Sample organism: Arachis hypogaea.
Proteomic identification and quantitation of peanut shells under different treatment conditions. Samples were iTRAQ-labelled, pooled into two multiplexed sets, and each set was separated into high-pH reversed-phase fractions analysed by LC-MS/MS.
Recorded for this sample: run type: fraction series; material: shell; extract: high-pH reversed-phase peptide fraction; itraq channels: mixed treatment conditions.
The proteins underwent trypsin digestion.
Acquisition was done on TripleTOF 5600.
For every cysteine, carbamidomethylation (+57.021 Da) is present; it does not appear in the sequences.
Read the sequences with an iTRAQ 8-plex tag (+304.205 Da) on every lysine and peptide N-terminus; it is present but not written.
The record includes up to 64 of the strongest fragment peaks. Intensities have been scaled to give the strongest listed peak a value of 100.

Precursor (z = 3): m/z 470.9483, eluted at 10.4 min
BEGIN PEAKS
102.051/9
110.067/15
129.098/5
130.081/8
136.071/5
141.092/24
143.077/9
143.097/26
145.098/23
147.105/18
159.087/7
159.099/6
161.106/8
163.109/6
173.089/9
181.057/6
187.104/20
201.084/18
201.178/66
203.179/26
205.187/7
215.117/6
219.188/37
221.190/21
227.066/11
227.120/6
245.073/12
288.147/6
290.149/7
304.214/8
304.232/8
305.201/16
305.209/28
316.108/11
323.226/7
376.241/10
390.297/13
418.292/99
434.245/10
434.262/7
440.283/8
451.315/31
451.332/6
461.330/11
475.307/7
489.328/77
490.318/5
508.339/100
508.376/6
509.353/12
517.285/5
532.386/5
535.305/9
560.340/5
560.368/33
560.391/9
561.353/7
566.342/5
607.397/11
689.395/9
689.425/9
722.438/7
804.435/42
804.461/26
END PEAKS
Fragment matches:
- 173.089: int AE-CO
- 201.084: int AE
- 227.066: int ED-H2O
- 245.073: int ED
- 305.209: intact tag
- 390.297: a1+
- 418.292: b1+
- 451.315: y1+
- 461.330: a2+
- 489.328: b2+
- 508.339: y2+
- 532.386: a3+
- 560.368: b3+
- 607.397: y3+
- 689.425: b4+
- 722.438: y4+
- 804.435: b5+
Hits:
1. LAAEDVGK	secure, 99%
Mods: only the fixed ones
Calculated mass: 1409.8340 Da
Mass error: -7.7 ppm
Bond coverage: 7 of 7
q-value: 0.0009
Precursor neutral mass: 1409.823 Da
Residues whose order the peaks leave open: none